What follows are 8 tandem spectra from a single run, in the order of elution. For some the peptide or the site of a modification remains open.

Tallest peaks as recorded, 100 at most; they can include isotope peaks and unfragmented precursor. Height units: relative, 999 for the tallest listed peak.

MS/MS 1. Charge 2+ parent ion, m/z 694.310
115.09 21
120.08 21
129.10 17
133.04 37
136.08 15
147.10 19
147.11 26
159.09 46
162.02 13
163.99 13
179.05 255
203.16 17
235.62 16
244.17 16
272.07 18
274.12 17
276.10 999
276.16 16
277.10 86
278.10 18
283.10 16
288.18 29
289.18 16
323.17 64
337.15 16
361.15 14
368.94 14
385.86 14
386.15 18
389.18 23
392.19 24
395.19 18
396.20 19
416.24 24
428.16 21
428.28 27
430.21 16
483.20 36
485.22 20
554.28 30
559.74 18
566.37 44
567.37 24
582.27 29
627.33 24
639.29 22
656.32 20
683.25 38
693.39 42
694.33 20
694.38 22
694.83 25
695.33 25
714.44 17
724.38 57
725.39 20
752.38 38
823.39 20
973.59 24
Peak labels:
y2 276.10
y1 179.05
y2 isotope 277.10
internal PPQ 323.17
Imm-W 159.09
Imm-C(cam) 133.04
internal PPQC(cam) 483.20
internal PPQC(cam)V 582.27
y3 389.18
internal PPQC(cam)VG 639.29
internal PQC(cam)V 485.22
internal PQC(cam) 386.15
b2 274.12
internal C(cam)VGL 430.21
b3 361.15
Sequence: WSSPPQC(cam)VGLPC(cam)
Chance of being right: 40%
Runners-up: none of these (confidence 60%)
Observed mass: 1386.605 Da

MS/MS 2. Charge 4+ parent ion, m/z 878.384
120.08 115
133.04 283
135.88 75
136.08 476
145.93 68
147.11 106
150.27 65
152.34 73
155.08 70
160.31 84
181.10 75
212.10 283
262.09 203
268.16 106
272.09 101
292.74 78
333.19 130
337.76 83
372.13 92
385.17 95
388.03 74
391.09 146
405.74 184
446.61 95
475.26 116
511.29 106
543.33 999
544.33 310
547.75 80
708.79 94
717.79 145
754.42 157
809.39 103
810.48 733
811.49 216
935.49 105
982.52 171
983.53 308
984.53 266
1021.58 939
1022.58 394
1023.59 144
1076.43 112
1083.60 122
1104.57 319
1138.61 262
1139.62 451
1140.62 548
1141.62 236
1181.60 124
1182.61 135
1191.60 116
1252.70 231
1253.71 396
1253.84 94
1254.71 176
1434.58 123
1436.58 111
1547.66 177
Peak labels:
y5 543.33
y10 1021.58
y8 810.48
Imm-Y 136.08
y10 isotope 1022.58
y5 isotope 544.33
Imm-C(cam) 133.04
internal PN 212.10
y8 isotope 811.49
b2 262.09
y8²⁺ 405.74
b14 1547.66
internal C(cam)DD 391.09
b13²⁺ 717.79
y10 2nd isotope 1023.59
y11 isotope 1182.61
y3 333.19
y11 1181.60
b13 1434.58
b9 1076.43
y10²⁺ 511.29
internal PGI 268.16
b13-H2O²⁺ 708.79
b3-H2O 372.13
internal PG 155.08
Sequence: TC(cam)QGN(deam)GRWDGETAIC(cam)DDGATYC(cam)PNPGIPLGTR
Chance of being right: 90%
Chemical formula: C144H220N44O53S3; Observed mass: 3509.507 Da; Order taken from the database: T1-C2, Q3-D9, G10-A13, C15-Y21, P23-N24, P25-I27, P28-L29, G30-R32

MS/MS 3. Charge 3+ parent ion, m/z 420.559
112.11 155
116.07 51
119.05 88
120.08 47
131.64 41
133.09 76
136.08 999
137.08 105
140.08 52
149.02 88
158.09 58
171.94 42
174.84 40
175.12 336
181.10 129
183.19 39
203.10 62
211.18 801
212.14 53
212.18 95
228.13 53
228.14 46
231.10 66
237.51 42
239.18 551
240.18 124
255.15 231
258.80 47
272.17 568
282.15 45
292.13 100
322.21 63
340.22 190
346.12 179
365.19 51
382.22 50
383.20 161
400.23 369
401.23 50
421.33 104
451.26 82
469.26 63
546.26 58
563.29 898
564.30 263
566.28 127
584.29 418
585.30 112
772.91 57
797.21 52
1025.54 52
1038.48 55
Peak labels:
Imm-Y 136.08
y4 563.29
a2 211.18
y2 272.17
b2 239.18
b5 584.29
y3 400.23
y1 175.12
y4 isotope 564.30
y2-NH3 255.15
b3 340.22
internal TED 346.12
y3-NH3 383.20
b5-H2O 566.28
b2 isotope 240.18
b5 isotope 585.30
Imm-Y isotope 137.08
internal YQ 292.13
a2 isotope 212.18
b4-H2O 451.26
internal TE 231.10
b4 469.26
b3-H2O 322.21
internal TE-CO 203.10
y1-NH3 158.09
y4-NH3 546.26
y3-H2O 382.22
y3 isotope 401.23
y4²⁺ 282.15
Sequence: (+26)-VLTEDIYQPR
Chance of being right: 85%
Runners-up: none of these (confidence 15%)
Observed mass: 1258.655 Da; Order taken from the database: V1-L2

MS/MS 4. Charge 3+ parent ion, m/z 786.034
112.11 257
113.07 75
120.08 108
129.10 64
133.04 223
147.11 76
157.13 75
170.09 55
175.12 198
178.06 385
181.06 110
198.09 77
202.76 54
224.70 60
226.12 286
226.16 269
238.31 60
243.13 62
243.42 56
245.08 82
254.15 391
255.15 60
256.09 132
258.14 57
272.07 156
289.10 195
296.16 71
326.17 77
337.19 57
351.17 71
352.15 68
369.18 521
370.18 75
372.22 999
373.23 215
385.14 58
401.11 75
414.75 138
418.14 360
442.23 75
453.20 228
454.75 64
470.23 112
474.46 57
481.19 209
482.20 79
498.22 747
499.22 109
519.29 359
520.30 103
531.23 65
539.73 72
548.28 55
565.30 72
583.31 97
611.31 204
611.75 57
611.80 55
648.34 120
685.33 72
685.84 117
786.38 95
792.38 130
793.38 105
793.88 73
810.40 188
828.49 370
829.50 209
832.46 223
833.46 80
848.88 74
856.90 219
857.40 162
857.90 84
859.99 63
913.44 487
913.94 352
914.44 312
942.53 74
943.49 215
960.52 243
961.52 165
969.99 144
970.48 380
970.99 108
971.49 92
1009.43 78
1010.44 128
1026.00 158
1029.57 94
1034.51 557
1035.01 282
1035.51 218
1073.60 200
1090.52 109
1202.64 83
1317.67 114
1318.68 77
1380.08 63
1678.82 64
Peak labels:
y18²⁺ 1034.51
y16²⁺ 913.44
y7 828.49
b3 418.14
y16²⁺ isotope 913.94
y16²⁺ 2nd isotope 914.44
y18²⁺ isotope 1035.01
a1 133.04
y15²⁺ 856.90
y18²⁺ 2nd isotope 1035.51
y7 isotope 829.50
y1 175.12
b2 289.10
y15²⁺ isotope 857.40
y18-NH3²⁺ 1026.00
b2-NH3 272.07
y17²⁺ 969.99
y7²⁺ 414.75
y14²⁺ 792.38
y9 1029.57
y15²⁺ 2nd isotope 857.90
b8 1009.43
b3-NH3 401.11
y8 942.53
b4 531.23
Sequence: C(cam)QEILEVDC(cam)SASNPTQTLLR with a sodium ion in place of a proton (+21.982 Da) (unlocalised)
Chance of being right: 90%
Observed mass: 2355.080 Da

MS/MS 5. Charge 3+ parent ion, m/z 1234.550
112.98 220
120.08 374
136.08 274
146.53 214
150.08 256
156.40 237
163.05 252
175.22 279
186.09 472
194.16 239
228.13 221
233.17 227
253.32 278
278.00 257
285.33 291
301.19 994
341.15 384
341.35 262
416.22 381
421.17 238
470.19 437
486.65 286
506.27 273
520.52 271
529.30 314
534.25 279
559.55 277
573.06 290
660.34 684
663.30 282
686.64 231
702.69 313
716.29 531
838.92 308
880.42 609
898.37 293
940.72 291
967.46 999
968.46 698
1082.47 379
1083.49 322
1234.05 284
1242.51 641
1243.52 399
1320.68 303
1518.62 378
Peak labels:
y9 967.46
y3 301.19
y9 isotope 968.46
y6 660.34
y11 1242.51
y8 880.42
internal GQ 186.09
internal EPDQ 470.19
y11 isotope 1243.52
internal PDQ 341.15
y4 416.22
y10 1082.47
y13 1518.62
Imm-F 120.08
y5 529.30
b5 534.25
Imm-Y 136.08
a5 506.27
internal QEY 421.17
a2 233.17
internal QV 228.13
Sequence: IFSDALEPDQEYTYGQVVQFEC(cam)N(deam)SGYMLDGPK
Chance of being right: 90%
Chemical formula: C164H237N37O57S2; Observed mass: 3700.628 Da; Order taken from the database: I1-A5, L6-Q19, F20-E21, G25-Y26, G30-K32

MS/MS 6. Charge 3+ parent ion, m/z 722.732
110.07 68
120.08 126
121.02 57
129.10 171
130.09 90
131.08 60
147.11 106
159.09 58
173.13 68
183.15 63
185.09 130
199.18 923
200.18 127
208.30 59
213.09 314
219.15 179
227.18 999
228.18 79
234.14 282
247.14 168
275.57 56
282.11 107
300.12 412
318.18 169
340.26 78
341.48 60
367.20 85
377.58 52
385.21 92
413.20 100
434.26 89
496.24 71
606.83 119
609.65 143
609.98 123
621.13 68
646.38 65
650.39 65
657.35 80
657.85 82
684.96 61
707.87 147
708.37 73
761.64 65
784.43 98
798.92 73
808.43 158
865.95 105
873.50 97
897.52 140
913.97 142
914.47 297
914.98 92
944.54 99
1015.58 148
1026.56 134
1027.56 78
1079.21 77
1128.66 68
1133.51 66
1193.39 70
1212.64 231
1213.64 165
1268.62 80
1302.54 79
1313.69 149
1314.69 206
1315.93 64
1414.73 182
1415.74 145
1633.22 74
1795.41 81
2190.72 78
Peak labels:
b2 227.18
a2 199.18
internal PDS 300.12
internal PD 213.09
y16²⁺ isotope 914.47
y2 234.14
y10 1212.64
y11 isotope 1314.69
y12 1414.73
y1-H2O 129.10
y10 isotope 1213.64
b14-H2O²⁺ 808.43
y11 1313.69
y12²⁺ 707.87
y12 isotope 1415.74
y16³⁺ 609.65
y16²⁺ 913.97
y8 897.52
y9 1026.56
internal PD-CO 185.09
a2 isotope 200.18
y16³⁺ isotope 609.98
y10²⁺ 606.83
internal PDS-H2O 282.11
y1 147.11
internal LPDS 413.20
y7 784.43
y16²⁺ 2nd isotope 914.98
y1-NH3 130.09
y4 434.26
y11²⁺ isotope 657.85
y11²⁺ 657.35
b2 isotope 228.18
y9 isotope 1027.56
b3 340.26
y12²⁺ isotope 708.37
y14-H2O²⁺ 798.92
Imm-H 110.07
Imm-W 159.09
Sequence: LLLPDSLTTWEIH(cam)GVSLSK
Chance of being right: 70%
Runners-up: none of these (confidence 30%)
Observed mass: 2165.174 Da

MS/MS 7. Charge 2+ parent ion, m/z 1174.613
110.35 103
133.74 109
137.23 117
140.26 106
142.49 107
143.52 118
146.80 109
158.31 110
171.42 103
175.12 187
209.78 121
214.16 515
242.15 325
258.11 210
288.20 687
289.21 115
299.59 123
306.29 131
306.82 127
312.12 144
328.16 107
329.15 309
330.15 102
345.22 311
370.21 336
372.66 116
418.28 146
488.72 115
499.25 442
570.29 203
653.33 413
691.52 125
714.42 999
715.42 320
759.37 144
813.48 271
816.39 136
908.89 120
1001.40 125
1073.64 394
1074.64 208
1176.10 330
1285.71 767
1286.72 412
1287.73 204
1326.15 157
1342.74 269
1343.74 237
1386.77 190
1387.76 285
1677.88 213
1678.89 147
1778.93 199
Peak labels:
y6 714.42
y11 1285.71
y2 288.20
a2 214.16
b4 499.25
b6-H2O 653.33
y11 isotope 1286.72
y9 1073.64
b3 370.21
b2 242.15
y6 isotope 715.42
internal QEA 329.15
y12 isotope 1387.76
y7 813.48
y14 1677.88
internal QE 258.11
y9 isotope 1074.64
y11 2nd isotope 1287.73
b5 570.29
y15 1778.93
y12 1386.77
y1 175.12
y14 isotope 1678.89
b7-H2O 816.39
y2 isotope 289.21
internal QEA isotope 330.15
Sequence: (cam)-ALQEATYQTPDFIVPLTDLR
Chance of being right: 75%
Runners-up: none of these (confidence 25%)
Observed mass: 2347.211 Da

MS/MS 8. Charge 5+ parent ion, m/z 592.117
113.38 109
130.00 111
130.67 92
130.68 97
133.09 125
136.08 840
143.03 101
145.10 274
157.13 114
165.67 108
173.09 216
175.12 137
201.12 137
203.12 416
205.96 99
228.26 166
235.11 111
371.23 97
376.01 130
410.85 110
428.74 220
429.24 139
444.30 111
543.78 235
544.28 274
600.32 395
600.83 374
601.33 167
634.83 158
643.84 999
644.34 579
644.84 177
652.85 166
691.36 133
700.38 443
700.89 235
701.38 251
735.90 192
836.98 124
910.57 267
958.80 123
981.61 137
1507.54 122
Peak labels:
y11²⁺ 643.84
Imm-Y 136.08
y11²⁺ isotope 644.34
y12²⁺ 700.38
a2 145.10
y9²⁺ isotope 544.28
y12²⁺ 2nd isotope 701.38
y9²⁺ 543.78
y12²⁺ isotope 700.89
y7²⁺ 428.74
b2 173.09
y13²⁺ 735.90
y11²⁺ 2nd isotope 644.84
b15-H2O²⁺ 652.85
y11-H2O²⁺ 634.83
y7²⁺ isotope 429.24
internal LS 201.12
y1 175.12
internal AY 235.11
y3 444.30
Sequence: ATSGLLGAHASAITAYALSLTEAPEDLRR with an M+1 precursor
Chance of being right: 90%
Chemical formula: C128H211N37O43; Observed mass: 2955.549 Da (M+1 peak); Order taken from the database: A1-T2, S3-Y16, S19-L20, T21-E22, A23-D26, L27-R28

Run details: The digesting enzyme was trypsin. The measurements were made on Q Exactive.